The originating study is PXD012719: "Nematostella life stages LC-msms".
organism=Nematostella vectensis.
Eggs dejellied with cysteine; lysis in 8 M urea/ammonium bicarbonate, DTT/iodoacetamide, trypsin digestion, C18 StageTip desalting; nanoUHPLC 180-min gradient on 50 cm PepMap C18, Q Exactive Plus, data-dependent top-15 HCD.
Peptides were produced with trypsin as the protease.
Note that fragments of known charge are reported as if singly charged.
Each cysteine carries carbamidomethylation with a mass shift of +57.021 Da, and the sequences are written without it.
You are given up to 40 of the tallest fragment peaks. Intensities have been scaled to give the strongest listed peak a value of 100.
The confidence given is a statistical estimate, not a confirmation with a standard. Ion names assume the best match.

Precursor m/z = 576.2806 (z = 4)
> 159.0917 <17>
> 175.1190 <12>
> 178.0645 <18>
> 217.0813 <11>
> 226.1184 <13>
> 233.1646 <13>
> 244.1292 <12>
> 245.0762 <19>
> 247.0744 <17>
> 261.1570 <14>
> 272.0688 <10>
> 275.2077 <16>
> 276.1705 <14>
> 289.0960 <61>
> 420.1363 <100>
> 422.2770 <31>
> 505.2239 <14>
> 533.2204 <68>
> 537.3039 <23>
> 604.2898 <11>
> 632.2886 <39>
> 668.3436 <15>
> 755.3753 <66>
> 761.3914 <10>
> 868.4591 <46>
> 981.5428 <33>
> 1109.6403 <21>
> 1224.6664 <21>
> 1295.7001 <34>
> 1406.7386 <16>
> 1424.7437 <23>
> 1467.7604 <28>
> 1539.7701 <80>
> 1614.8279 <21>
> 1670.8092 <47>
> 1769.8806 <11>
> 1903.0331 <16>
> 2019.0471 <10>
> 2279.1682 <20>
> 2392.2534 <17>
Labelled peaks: y2+ +KK 275.2077, y3+ +F 422.2770, y4+ +D 537.3039, y5+ +M 668.3436, y6+ +S 755.3753, y7+ +L 868.4591, y8+ +L 981.5428, y9+ +K 1109.6403, y10+ +D 1224.6664, y11+ +A 1295.7001, y12+ +E 1424.7437, y13+ +D 1539.7701, y14+ +M 1670.8092, y15+ +V 1769.8806, b2+ +CQ 289.0960, b3+ +M 420.1363, b4+ +L 533.2204, b5+ +V 632.2886, y12-H2O+ 1406.7386, y13-H2O++ 761.3914, b2-NH3+ 272.0688, a4+ 505.2239, a5+ 604.2898, DE-CO internal 217.0813, DK internal 244.1292, DE internal 245.0762, MD internal 247.0744, FK internal 276.1705
Likeliest peptide: CQMLVMDEADKLLSMDFKK (0.99)
Theoretical neutral mass: 2301.0877 Da
Mass error: +2.4 ppm
Matched intensity: 81%
Protein's organism: Nematostella vectensis
Measured neutral mass: 2301.093 Da